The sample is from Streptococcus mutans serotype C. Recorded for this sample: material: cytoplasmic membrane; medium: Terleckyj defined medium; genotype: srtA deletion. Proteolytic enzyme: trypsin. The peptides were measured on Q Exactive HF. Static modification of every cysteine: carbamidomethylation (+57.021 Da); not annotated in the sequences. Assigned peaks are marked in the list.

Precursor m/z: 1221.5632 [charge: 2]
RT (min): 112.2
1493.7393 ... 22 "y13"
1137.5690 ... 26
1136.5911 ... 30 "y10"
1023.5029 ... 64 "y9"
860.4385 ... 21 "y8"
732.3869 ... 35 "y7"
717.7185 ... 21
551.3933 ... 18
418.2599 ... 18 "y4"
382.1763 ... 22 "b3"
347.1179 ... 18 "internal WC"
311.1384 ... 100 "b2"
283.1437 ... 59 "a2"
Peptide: FYAWCGYEDILYQANETAVK with an M+1 precursor
Match confidence: probable
Other contenders: n/a
Chemical formula: C113H157N25O34S
Calculated mass: 2440.1045 Da
Bond coverage: 8 of 19
Neutral mass: 2441.112 Da (M+1 peak)